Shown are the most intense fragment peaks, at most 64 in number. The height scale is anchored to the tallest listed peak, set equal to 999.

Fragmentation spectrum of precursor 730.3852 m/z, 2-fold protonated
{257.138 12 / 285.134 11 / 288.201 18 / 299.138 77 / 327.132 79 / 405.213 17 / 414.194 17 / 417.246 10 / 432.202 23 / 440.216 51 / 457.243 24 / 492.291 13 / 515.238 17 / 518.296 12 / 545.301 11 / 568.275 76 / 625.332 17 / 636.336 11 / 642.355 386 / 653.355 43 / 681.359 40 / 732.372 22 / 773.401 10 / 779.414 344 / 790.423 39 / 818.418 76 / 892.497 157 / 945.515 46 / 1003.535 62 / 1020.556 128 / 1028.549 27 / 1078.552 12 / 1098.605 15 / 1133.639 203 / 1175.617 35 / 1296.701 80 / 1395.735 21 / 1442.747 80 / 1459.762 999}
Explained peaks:
y(2) +LR 288.201
y(3) +E 417.246
y(4) +Q 545.301
y(5) +P 642.355
y(6) +H 779.414
y(7) +I 892.497
y(8) +Q 1020.556
y(9) +L 1133.639
y(10) +Y 1296.701
b(2) +YY 327.132
b(3) +L 440.216
b(4) +Q 568.275
b(5) +I 681.359
b(6) +H 818.418
y(5)-NH3 625.332
y(8)-NH3 1003.535
a(2) 299.138
a(6) 790.423
prec 1459.762
internal YLQ 405.213
internal LQIH 492.291
internal YLQI 518.296
Ranked matches:
1. YYLQIHPQELR, probability 99%
Mods: none
Formula: C68H102N18O18
Calculated mass: 1458.7619 Da
Error: -4.2 ppm
Cleavages seen: 9 of 10
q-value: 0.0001
From protein: DNA damage-binding protein 1 (Ddb1, Q3U1J4)
Peptide ends: one end was not made by the enzyme
Order not fixed by the main ion series: L10-R11

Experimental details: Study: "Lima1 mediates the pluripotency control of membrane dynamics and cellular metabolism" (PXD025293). The sample was obtained from Mus musculus. Recorded for this sample: treatment: proximity-dependent biotinylation of Lima1 interactors; extract: anti-biotin antibody enrichment of biotinylated peptides. Protease for the digest: trypsin. Recorded on timsTOF Pro. Peaks come from MaxQuant's processed lists, in which most multiply charged fragments are given as 1+.